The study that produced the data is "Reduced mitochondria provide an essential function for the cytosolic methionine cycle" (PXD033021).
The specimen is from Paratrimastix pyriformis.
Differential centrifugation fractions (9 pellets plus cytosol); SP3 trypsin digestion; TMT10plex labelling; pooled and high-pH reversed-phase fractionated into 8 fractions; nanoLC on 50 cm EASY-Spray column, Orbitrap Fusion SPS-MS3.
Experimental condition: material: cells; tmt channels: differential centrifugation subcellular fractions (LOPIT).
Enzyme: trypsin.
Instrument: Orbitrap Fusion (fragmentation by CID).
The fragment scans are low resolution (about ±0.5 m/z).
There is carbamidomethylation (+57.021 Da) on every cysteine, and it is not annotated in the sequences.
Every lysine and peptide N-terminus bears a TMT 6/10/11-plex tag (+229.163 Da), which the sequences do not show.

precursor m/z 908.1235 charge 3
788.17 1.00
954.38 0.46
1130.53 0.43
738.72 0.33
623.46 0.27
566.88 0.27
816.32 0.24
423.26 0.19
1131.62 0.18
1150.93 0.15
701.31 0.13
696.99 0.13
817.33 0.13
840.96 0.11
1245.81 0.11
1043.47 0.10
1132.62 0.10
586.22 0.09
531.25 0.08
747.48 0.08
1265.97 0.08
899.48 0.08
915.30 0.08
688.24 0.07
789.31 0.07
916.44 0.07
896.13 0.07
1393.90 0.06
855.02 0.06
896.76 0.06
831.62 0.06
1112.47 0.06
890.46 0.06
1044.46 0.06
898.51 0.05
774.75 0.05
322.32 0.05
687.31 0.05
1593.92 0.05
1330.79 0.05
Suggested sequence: EITNPNYALFTVSQVDDYTFR
Conf.: 99%
Elemental formula: C121[13C]4H185N28[15N]O39
Calculated mass: 2721.3489 Da
Mass error: -0.1 ppm
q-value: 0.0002
Source protein: HECT-type E3 ubiquitin transferase (PAPYR_297, A0ABQ8V1V1)
Precursor neutral mass: 2721.349 Da
Fragment assignments: y2 = 322.32 | y3 = 423.26 | b7^2+ = 531.25 | b8^2+ = 566.88 | y4 = 586.22 | b9^2+ = 623.46 | b4 = 687.31 | b10^2+ = 696.99 | y5 = 701.31 | b11^2+ = 747.48 | b12-H2O^2+ = 788.17 | y6 = 816.32 | y6 isotope = 817.33 | b6 = 898.51 | y7 = 915.30 | b15^2+ = 954.38 | y8 = 1043.47 | y9-H2O = 1112.47 | y9 = 1130.53 | y9 isotope = 1131.62 | b18^2+ = 1150.93 | b9 = 1245.81 | y11 = 1330.79